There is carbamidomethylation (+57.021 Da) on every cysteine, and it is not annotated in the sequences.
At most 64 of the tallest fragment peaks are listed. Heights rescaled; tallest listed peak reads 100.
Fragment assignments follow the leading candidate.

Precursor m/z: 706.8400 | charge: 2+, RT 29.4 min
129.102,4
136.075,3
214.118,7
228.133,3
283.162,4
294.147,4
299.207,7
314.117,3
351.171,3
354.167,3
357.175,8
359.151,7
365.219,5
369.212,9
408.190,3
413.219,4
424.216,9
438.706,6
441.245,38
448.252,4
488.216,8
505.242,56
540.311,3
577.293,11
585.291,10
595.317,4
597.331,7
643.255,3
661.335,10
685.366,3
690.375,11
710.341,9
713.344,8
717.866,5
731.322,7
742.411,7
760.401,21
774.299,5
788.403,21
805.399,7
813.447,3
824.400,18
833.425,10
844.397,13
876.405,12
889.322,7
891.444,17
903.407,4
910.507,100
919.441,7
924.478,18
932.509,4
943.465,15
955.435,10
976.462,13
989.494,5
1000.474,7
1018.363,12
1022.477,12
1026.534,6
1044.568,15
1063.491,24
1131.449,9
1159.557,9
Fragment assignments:
294.147	y2 +M[+15.9949]K
408.190	y3 +N
505.242	y4 +P
661.335	y6 +GV
824.400	y7 +Y
955.435	y8 +M
214.118	b3 +VGG
441.245	y4-64
488.216	y4-17
540.311	y5-64
597.331	y6-64
760.401	y7-64
1022.477	y9-64
129.102	a2
136.075	immonium Y
Best hit: VGGLMMYGVPNM[+15.9949]K (0.99)
Modified residues: oxidation on M12 | Formula: C61H101N15O17S3 | Calculated monoisotopic mass: 1411.6662 Da | Bonds covered: 7 of 12 | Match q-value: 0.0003 | Observed mass: 1411.665 Da
Likely also present: SDGVKDELVLSGNDIESVSR/3 at m/z 707.02, with y4 448.252, y5 577.293, y6 690.375, b7 731.322, y7 805.399, b8 844.397, y8 919.441, b9 943.465, y9 976.462, y10 1063.491

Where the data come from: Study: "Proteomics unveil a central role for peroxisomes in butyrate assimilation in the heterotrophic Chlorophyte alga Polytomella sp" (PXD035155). The biological source of the sample is Polytomella sp. SAG 198.80. The sample: strain: SAG 198.80; material: cells; medium: HBP medium with butyrate (1 gC/L); time: exponential growth phase. The protein sample was treated with trypsin for digestion. The data come from Q Exactive HF.